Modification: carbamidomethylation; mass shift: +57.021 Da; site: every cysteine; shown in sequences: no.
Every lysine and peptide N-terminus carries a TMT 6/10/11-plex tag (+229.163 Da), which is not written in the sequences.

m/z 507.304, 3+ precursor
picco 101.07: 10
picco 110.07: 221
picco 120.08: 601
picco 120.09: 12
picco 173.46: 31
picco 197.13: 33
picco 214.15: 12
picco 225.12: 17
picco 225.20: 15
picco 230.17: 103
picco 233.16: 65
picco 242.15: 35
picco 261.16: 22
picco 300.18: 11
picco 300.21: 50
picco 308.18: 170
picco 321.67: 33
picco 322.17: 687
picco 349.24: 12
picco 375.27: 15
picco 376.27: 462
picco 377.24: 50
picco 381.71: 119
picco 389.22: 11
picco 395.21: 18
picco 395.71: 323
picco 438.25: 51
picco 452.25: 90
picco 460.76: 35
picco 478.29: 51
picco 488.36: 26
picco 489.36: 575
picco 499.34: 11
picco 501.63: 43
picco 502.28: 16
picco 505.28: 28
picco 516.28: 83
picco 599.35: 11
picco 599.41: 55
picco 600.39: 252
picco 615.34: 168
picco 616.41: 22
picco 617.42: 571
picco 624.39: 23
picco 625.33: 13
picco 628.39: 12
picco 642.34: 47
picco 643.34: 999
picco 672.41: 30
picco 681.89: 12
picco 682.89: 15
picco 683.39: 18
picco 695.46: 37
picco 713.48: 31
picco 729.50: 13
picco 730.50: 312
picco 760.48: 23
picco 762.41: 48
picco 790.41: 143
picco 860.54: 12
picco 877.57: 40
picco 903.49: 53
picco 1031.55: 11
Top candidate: FEHFLQLK
Conf.: almost certain
Close rivals: none
PTMs: only the fixed ones
Elemental formula: C68[13C]8H116N14[15N]2O16
Matched intensity: 87%
Cleavages seen: 6 of 7
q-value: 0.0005
Protein match: HCNGP-like protein (CTHT_0003720, G0RZP7)
Residues: 177-184
Species: Chaetomium thermophilum
Stretches of unproven order: E2-H3
Peak identities: 101.07 is imm Q; 110.07 is imm H; 120.08 is imm F; 214.15 is internal LQ-CO; 230.17 is intact tag; 233.16 is internal FL-CO; 242.15 is internal LQ; 261.16 is internal FL; 322.17 is b3++; 349.24 is a1+; 376.27 is y1+; 377.24 is b1+; 389.22 is internal FLQ; 395.71 is b4++; 452.25 is b5++; 478.29 is a2+; 489.36 is y2+; 501.63 is p-NH3+++; 516.28 is b6++; 599.41 is y3-H2O+; 600.39 is y3-NH3+; 615.34 is a3+; 617.42 is y3+; 625.33 is b3-H2O+; 643.34 is b3+; 713.48 is y4-NH3+; 730.50 is y4+; 762.41 is a4+; 790.41 is b4+; 860.54 is y5-NH3+; 877.57 is y5+; 903.49 is b5+; 1031.55 is b6+

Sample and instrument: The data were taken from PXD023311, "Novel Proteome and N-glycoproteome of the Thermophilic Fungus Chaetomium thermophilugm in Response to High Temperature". The sample was prepared from Thermochaetoides thermophila. Conditions of this sample: strain: CGMCC 3.17990; material: mycelium; medium: CCM medium; time: 3 days growth; temperature: 30, 50 and 55 °C mixed in one TMT set; fraction: 5. For digestion, trypsin was used. Fragment spectra were generated by HCD and measured on Q Exactive Plus.